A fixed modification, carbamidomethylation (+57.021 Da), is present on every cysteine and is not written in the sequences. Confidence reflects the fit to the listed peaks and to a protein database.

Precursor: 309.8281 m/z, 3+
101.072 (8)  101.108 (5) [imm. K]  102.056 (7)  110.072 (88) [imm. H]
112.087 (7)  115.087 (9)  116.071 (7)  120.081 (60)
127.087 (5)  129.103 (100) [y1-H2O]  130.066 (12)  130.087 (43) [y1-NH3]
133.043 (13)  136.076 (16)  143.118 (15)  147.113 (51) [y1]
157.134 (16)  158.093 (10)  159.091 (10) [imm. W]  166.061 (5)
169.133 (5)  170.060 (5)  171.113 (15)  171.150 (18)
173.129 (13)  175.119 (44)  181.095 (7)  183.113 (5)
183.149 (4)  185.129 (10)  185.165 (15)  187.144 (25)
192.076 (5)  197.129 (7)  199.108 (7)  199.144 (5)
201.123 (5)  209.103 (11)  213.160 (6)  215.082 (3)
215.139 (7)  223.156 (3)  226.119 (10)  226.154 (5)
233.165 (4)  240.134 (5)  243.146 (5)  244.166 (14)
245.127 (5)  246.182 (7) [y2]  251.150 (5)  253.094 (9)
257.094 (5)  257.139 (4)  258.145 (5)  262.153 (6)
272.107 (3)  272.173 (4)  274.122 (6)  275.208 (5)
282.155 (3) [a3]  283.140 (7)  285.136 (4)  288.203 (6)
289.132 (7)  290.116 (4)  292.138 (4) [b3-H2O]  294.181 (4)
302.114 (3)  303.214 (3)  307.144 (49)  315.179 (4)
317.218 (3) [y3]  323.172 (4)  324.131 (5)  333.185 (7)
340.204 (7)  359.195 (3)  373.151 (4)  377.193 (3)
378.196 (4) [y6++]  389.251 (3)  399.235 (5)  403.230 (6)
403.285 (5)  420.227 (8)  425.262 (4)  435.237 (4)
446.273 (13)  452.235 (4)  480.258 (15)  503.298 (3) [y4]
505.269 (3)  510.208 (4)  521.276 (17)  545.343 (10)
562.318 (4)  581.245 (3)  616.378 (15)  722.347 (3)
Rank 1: TAHDWAVK (high)
Mods: none
Calculated mass: 926.4610 Da
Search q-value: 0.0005
Source protein: Ubiquitin-conjugating enzyme E2 1 (NCU01225, Q1K827)
Position in protein: 143-150
Species: Neurospora crassa
Precursor neutral mass: 926.462 Da
Stretches of unproven order: T1-A2, H3-D4

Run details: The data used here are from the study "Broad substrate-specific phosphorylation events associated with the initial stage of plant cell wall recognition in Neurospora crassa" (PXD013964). Sample source (organism): Neurospora crassa. Sample details: strain: FGSC 2489; genotype: wild type; medium: Vogel's salts, pre-grown on 2% sucrose; treatment: D-galacturonic acid + L-rhamnose; dose: 1 mM each; time: 2 minute. Proteins were proteolysed with trypsin. Which instrument? Q Exactive.